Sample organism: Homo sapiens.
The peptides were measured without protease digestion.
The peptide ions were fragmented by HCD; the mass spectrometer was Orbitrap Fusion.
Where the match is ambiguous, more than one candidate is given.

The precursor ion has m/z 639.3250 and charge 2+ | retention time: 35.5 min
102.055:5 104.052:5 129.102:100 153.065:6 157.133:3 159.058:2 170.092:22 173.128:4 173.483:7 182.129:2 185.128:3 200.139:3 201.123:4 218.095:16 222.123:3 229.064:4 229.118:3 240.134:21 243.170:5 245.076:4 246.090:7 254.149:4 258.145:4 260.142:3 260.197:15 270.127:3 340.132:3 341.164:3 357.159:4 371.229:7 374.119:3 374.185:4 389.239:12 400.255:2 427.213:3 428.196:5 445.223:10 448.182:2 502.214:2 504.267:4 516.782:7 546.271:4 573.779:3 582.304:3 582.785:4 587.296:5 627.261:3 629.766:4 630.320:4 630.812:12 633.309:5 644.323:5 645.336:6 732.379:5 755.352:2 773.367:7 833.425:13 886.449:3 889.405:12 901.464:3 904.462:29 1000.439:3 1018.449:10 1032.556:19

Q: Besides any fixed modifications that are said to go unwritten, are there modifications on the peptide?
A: None to report.

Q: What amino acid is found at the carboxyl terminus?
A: That is leucine or isoleucine (L/I).

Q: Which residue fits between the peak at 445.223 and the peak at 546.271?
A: gap=101.048; residue=threonine (T); residue mass=101.048

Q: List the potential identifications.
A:
  NMKATVEDEKL [99%]

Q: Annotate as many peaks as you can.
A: 102.055 (Imm-E); 104.052 (Imm-M); 173.128 (internal TV-CO); 200.139 (internal KA); 201.123 (internal TV); 218.095 (a2); 229.064 (b2-NH3); 229.118 (internal VE); 240.134 (internal EK-H2O); 243.170 (y2-NH3); 245.076 (internal ED); 246.090 (b2); 258.145 (internal EK); 260.142 (internal MK); 260.197 (y2); 357.159 (b3-NH3); 371.229 (y3-H2O); 374.119 (internal EDE); 374.185 (b3); 389.239 (y3); 400.255 (internal KATV); 427.213 (b4-H2O); 428.196 (b4-NH3); 445.223 (b4); 502.214 (internal EDEK); 504.267 (y4); 516.782 (y9^2); 546.271 (b5); 573.779 (b10^2); 582.304 (y10^2); 630.320 (precursor-H2O^2); 630.812 (precursor-NH3^2); 633.309 (y5); 645.336 (b6); 732.379 (y6); 833.425 (y7); 886.449 (y8-H2O); 889.405 (b8); 904.462 (y8); 1000.439 (b9-H2O); 1018.449 (b9); 1032.556 (y9)

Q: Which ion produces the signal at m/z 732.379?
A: Peak m/z 732.379 -> y6: the last 6 residues (VEDEKL), charge 1+.

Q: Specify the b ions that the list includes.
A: b2, b3, b4, b5, b6, b8, b9 and b10.